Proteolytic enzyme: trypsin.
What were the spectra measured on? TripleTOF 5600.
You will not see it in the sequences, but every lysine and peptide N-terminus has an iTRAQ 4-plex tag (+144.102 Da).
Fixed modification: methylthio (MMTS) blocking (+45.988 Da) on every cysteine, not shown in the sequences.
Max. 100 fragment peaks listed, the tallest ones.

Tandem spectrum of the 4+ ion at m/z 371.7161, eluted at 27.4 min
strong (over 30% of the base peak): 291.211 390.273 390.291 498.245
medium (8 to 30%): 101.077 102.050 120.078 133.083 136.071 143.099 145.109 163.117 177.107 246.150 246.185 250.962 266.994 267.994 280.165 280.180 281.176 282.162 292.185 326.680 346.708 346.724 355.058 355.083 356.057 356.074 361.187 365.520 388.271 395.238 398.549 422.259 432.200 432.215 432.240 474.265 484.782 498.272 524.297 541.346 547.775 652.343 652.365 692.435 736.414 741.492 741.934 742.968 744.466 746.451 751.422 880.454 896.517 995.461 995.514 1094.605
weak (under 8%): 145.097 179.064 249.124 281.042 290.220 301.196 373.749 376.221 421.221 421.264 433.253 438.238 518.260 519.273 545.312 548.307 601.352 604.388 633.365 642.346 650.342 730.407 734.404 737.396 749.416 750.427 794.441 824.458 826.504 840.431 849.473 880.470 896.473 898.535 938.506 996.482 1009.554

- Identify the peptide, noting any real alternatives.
    HIEQVEDVVK, probability 99%

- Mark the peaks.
  tag ion: 145.109
y1+: 291.211
b4++: 326.680
b5++: 376.221
b6-NH3++: 432.215
b7++: 498.245
b3+: 524.297
b8++: 547.775
y4+: 604.388
b4+: 652.343
b5-NH3+: 734.404
b5+: 751.422
b6+: 880.470

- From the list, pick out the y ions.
  y1 and y4.

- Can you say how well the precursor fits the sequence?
  m/z calculated: 371.7144. Resulting error: +4.5 ppm.

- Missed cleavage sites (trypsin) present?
  No missed cleavages.